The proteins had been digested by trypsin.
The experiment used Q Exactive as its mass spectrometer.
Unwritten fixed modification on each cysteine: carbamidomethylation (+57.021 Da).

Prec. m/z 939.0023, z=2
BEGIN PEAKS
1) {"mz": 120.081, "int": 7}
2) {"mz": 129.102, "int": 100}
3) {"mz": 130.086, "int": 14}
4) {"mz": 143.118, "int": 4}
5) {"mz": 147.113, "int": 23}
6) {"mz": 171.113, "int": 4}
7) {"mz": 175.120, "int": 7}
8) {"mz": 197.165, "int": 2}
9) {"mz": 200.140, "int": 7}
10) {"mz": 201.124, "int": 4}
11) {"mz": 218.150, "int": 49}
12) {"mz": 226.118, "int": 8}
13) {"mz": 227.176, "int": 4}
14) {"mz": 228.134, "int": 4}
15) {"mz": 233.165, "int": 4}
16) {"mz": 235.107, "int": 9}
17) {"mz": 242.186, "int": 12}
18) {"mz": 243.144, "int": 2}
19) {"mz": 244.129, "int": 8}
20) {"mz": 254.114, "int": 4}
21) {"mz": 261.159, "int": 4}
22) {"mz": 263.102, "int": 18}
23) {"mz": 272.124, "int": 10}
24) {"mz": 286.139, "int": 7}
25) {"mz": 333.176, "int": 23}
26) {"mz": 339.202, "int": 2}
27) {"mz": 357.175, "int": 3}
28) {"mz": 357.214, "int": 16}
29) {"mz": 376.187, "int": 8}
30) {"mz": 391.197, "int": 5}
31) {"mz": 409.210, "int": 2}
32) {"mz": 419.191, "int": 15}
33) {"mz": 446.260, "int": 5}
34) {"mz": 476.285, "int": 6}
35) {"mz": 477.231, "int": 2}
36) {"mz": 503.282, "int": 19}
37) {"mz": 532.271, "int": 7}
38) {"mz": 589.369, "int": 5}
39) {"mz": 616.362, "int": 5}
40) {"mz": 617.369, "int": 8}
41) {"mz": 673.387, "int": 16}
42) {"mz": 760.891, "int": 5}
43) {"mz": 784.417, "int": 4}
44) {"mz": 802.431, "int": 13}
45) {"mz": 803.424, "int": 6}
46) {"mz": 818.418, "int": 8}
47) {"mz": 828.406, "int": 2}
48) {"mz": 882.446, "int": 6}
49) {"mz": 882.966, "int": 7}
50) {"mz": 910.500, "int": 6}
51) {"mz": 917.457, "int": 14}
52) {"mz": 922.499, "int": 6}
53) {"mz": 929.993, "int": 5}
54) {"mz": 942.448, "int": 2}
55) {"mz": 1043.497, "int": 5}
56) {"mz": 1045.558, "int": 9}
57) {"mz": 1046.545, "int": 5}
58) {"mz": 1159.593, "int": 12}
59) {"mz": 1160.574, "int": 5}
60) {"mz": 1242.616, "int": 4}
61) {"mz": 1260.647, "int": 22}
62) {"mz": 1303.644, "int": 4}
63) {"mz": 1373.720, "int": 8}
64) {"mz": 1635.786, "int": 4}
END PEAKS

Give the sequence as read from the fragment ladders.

Neutral precursor mass: 1875.990 Da, from m/z 939.0023 at charge 2+.

Here is the y series, read from the C-terminus and starting from water plus a proton (19.018):
y1 147.113: +128.095 = K
y2 218.150: +71.037 = A
y3 333.176: +115.026 = D
y4 446.260: +113.084 = L/I
y5 503.282: +57.022 = G
y6 616.362: +113.080 = L/I
y7 673.387: +57.025 = G
y8 802.431: +129.044 = E
y9 917.457: +115.026 = D
y10 1045.558: +128.101 = K
y11 1159.593: +114.035 = N
y12 1260.647: +101.054 = T
y13 1373.720: +113.073 = L/I
The gap from the last y ion to the whole peptide (MH+) is 503.28, which corresponds to a gap of unknown composition

b series from the N-terminal end, starting value H+ (1.007):
b2 242.186: +241.179 = a mass that would fit K + L/I
b3 357.214: +115.028 = D
b5 617.369: +260.155 = a mass that would fit F + L/I

b 357.214 plus y 1373.720 differs from the neutral mass plus two protons by 147.07 = F

Combined: {241.179}DFLTNKDEGLGLDAK. These steps give only the mass of each gap. I and L are not distinguished.

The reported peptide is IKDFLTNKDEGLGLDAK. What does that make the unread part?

241.179 Da is IK, whose residues add up to 241.179.
The peptide's calculated mass is 1875.994 Da.

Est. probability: 99%
Fragment assignments:
- 147.113: y1
- 218.150: y2
- 333.176: y3
- 446.260: y4
- 503.282: y5
- 616.362: y6
- 673.387: y7
- 802.431: y8
- 917.457: y9
- 1045.558: y10
- 1159.593: y11
- 1260.647: y12
- 1373.720: y13
- 760.891: y14^2
- 818.418: y15^2
- 242.186: b2
- 357.214: b3
- 617.369: b5
- 129.102: y1-18
- 130.086: y1-17
- 200.140: y2-18
- 201.124: y2-17
- 784.417: y8-18
- 1242.616: y12-18
- 339.202: b3-18
- 589.369: a5
- 929.993: parent-18^2
- 143.118: internal-GL-28
- 171.113: internal-GL
- 228.134: internal-GLG
- 233.165: internal-FL-28
- 235.107: internal-DF-28
- 243.144: internal-NK
- 244.129: internal-KD
- 261.159: internal-FL
- 263.102: internal-DF
- 286.139: internal-GLD
- 357.175: internal-EGLG
- 376.187: internal-DFL
- 391.197: internal-KDF
- 477.231: internal-DFLT
- 120.081: imm. F